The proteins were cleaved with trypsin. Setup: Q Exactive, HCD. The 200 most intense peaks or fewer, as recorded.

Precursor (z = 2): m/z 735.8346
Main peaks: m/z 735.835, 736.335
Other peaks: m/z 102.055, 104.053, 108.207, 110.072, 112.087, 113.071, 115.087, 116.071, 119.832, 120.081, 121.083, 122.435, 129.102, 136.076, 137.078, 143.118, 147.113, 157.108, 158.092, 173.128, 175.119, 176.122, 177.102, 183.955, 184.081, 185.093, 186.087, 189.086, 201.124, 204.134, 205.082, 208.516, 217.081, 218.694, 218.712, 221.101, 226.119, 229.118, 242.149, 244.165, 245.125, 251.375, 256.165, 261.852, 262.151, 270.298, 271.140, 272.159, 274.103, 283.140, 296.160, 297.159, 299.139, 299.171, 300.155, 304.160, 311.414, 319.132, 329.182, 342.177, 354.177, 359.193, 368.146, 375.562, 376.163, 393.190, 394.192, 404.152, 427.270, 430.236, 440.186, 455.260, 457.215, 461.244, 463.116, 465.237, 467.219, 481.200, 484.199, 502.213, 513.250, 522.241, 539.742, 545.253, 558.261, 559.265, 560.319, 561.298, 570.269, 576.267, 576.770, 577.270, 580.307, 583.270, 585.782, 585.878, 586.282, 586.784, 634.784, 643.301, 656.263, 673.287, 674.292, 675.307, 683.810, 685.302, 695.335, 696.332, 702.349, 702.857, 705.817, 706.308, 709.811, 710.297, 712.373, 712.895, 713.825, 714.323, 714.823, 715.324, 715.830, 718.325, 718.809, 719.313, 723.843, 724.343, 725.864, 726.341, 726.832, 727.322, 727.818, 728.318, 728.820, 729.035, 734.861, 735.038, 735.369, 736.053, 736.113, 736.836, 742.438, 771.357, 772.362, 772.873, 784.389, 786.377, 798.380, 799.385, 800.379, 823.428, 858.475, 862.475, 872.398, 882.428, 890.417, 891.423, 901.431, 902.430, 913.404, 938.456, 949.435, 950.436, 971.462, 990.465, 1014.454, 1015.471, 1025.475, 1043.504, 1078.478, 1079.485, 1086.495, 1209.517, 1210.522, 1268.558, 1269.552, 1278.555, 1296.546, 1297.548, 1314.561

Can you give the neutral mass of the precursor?
The neutral mass is 1469.655 Da, from (m/z − 1.00728) × 2.

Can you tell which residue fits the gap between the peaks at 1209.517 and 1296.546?
Here the gap is 87.029, a match for serine (S) with its residue mass of 87.032.

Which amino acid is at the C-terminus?
That is arginine (R).

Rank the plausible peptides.
NADRTDLYEMSR (near certain)

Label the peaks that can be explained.
102.055 -> E immonium; 104.053 -> M immonium; 112.087 -> R-17 immonium; 136.076 -> Y immonium; 137.078 -> Y immonium M+1; 157.108 -> y1-18; 158.092 -> a2; 175.119 -> y1; 176.122 -> y1 M+1; 186.087 -> b2; 189.086 -> int(TD-28); 201.124 -> int(DL-28); 217.081 -> int(TD); 229.118 -> int(DL); 245.125 -> y2-17; 262.151 -> y2; 376.163 -> y3-17; 393.190 -> y3; 394.192 -> y3 M+1; 440.186 -> b4-17; 457.215 -> b4; 539.742 -> b9^2; 558.261 -> b5; 576.770 -> y9-18^2; 577.270 -> y9-17^2; 585.782 -> y9^2; 586.282 -> y9^2 M+1; 586.784 -> y9^2 M+2; 634.784 -> y10-17^2; 643.301 -> y10^2; 656.263 -> b6-17; 673.287 -> b6; 674.292 -> b6 M+1; 685.302 -> y5; 726.832 -> parent-18^2; 727.322 -> parent-17^2; 727.818 -> parent-17^2 M+1; 728.318 -> parent-17^2 M+2; 728.820 -> parent-17^2 M+3; 735.835 -> parent^2; 736.335 -> parent^2 M+1; 736.836 -> parent^2 M+2; 786.377 -> b7; 798.380 -> y6; 799.385 -> y6 M+1; 913.404 -> y7; 949.435 -> b8; 950.436 -> b8 M+1; 1014.454 -> y8; 1078.478 -> b9; 1079.485 -> b9 M+1; 1209.517 -> b10; 1210.522 -> b10 M+1; 1268.558 -> y10-17; 1269.552 -> y10-17 M+1; 1296.546 -> b11; 1297.548 -> b11 M+1

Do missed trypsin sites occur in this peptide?
Cleavage did not occur after R4; the total is 1.

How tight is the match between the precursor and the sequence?
Expected m/z 735.8357; deviation -1.5 ppm.

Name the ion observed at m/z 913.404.
m/z 913.404 represents y7, namely the last 7 residues (DLYEMSR), charge 1+.

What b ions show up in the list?
b2, b4, b5, b6, b7, b8, b9, b10 and b11.